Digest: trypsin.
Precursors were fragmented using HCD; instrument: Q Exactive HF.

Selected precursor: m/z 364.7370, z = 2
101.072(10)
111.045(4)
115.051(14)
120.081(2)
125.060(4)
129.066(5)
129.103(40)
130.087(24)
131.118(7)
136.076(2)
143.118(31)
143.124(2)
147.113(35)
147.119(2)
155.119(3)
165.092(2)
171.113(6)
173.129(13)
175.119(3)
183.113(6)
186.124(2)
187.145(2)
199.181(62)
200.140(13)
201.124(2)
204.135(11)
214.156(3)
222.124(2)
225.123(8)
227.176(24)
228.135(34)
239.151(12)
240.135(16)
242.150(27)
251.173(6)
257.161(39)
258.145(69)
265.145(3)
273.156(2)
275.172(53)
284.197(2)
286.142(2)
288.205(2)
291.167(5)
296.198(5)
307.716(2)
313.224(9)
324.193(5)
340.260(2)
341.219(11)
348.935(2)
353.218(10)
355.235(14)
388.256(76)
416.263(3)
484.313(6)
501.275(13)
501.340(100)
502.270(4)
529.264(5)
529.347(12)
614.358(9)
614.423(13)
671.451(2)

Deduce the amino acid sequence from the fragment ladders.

Converting the precursor at m/z 364.7370 (2+) to neutral mass gives 727.459 Da.

The y ions, taken from the C-terminus, build up from water plus a proton (19.018):
y1 147.113: +128.095 = K
y2 275.172: +128.059 = Q
y3 388.256: +113.084 = L/I
y4 501.340: +113.084 = L/I
y5 614.423: +113.083 = L/I
y6 671.451: +57.028 = G
Gap between the last y ion and the whole peptide (MH+): 57.02 = G

b ions, from the N-terminus, starting at a proton (1.007):
b(n) 115.051: +114.044 = tentatively N, or G + G
b(n) 228.135: +113.084 = L/I
b(n) 341.219: +113.084 = L/I
The whole peptide (MH+ - H2O) lies 369.24 above the last b ion, matching an unresolved gap

The peptide assignment is GGLLIQK, for which the calculated mass is 727.459 Da. The steps do not tell L from I, so the letters chosen there are not shown by the ladders.

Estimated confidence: secure, 99%
What each peak is: Q immonium at 101.072, b2 at 115.051, y1-H2O at 129.103, y1-NH3 at 130.087, internal GL-CO at 143.118, y1 at 147.113, internal GL at 171.113, internal LL-CO at 199.181, a3 at 200.140, internal IQ-CO at 214.156, internal LL at 227.176, b3 at 228.135, internal IQ at 242.150, y4++ at 251.173, y2-H2O at 257.161, y2-NH3 at 258.145, y2 at 275.172, internal GLL at 284.197, y5++ at 307.716, a4 at 313.224, internal LLI at 340.260, b4 at 341.219, internal LIQ at 355.235, y3 at 388.256, y4-NH3 at 484.313, y4 at 501.340, y5 at 614.423, y6 at 671.451